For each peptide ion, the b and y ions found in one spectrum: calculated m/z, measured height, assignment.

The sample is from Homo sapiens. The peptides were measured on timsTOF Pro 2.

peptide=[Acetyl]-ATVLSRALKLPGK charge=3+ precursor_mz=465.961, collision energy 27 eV
[301.19]=100 "y3"
[414.27]=39 "y4"
[441.80]=34 "y8²⁺"
[485.31]=73 "y9²⁺"
[541.86]=97 "y10²⁺"
[542.37]=26 "y5"
[591.39]=56 "y11²⁺"
[625.39]=56 "b12²⁺"
[641.91]=49 "y12²⁺"
[655.45]=33 "y6"
[670.39]=17 "b6"
[741.43]=24 "b7"
[854.51]=22 "b8"
[882.59]=21 "y8"
[969.62]=29 "y9"
[1095.69]=23 "b10"

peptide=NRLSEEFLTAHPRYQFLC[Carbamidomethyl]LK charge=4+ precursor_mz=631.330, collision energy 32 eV
[271.15]=32 "b2"
[365.18]=58 "b6²⁺"
[384.24]=8 "b3"
[420.23]=36 "y3"
[438.71]=13 "b7²⁺"
[471.27]=11 "b4"
[495.26]=29 "b8²⁺"
[533.31]=14 "y4"
[545.78]=38 "b9²⁺"
[564.31]=35 "y8²⁺"
[600.31]=26 "b5"
[612.83]=74 "y9²⁺"
[649.83]=45 "b11²⁺"
[680.38]=47 "y5"
[681.36]=71 "y10²⁺"
[716.88]=34 "y11²⁺"
[729.35]=100 "b6"
[767.40]=61 "y12²⁺"
[823.95]=67 "y13²⁺"
[876.42]=55 "b7"
[897.48]=34 "y14²⁺"
[971.50]=21 "y7"
[989.51]=17 "b8"
[1026.52]=24 "y16²⁺"
[1090.55]=8 "b9"
[1161.59]=27 "b10"
[1224.66]=15 "y9"
[1361.71]=19 "y10"

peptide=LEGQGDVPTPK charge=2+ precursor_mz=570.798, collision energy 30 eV
[243.13]=29 "b2"
[244.17]=31 "y2"
[300.16]=38 "b3"
[345.21]=21 "y3"
[428.21]=39 "b4"
[442.27]=23 "y4"
[485.24]=23 "b5"
[541.33]=23 "y5"
[656.36]=10 "y6"
[699.33]=24 "b7"
[713.38]=84 "y7"
[841.44]=22 "y8"
[897.43]=12 "b9"
[898.46]=100 "y9"
[994.48]=16 "b10"
[1027.51]=21 "y10"

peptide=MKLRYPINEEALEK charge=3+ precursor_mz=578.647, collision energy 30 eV
[260.14]=27 "b2"
[276.16]=24 "y2"
[389.24]=26 "y3"
[395.23]=24 "b6²⁺"
[416.71]=37 "y7²⁺"
[451.77]=30 "b7²⁺"
[460.28]=23 "y4"
[508.79]=20 "b8²⁺"
[521.77]=27 "y9²⁺"
[573.31]=30 "b9²⁺"
[589.32]=11 "y5"
[637.83]=26 "b10²⁺"
[673.35]=36 "b11²⁺"
[681.36]=50 "y11²⁺"
[692.39]=30 "b5"
[718.36]=20 "y6"
[729.89]=25 "b12²⁺"
[737.90]=100 "y12²⁺"
[794.41]=28 "b13²⁺"
[801.95]=55 "y13²⁺"
[832.40]=62 "y7"
[902.53]=15 "b7"
[945.49]=29 "y8"
[1016.57]=16 "b8"
[1042.54]=17 "y9"
[1274.66]=13 "b10"